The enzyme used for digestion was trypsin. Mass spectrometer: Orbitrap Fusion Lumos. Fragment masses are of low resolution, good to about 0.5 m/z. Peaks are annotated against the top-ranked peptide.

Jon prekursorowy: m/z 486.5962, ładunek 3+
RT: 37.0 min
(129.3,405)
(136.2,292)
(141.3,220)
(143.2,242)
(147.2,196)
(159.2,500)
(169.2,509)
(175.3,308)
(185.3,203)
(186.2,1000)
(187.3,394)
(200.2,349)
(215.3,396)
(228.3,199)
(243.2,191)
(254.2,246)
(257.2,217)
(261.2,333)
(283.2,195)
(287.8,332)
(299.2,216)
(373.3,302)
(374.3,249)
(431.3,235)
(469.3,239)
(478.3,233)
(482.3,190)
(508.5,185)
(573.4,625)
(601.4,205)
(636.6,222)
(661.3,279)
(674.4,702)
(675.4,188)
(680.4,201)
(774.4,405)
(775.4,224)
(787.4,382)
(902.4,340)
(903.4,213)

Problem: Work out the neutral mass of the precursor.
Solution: The neutral mass is 1456.767 Da, from (m/z − 1.00728) × 3.

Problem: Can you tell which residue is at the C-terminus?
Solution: Arginine, written R.

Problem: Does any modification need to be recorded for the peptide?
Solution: No modification to report.

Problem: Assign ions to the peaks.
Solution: 175.3 is y1, 431.3 is y3, 661.3 is y5, 774.4 is y6, 902.4 is y7, 508.5 is y8 2+, 636.6 is y11 2+, 159.2 is a2, 775.4 is y6 M+1, 903.4 is y7 M+1

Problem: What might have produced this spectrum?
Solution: VSAANLQLDDKQR
Est. probability: 99%

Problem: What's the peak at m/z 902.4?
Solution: The peak at m/z 902.4 is assigned to y7, which represents the last 7 residues (QLDDKQR), charge 1+.

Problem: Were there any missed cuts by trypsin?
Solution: The chain stayed uncut after K11, which makes 1.

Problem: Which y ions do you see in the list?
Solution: y1, y3, y5, y6, y7, y8 and y11.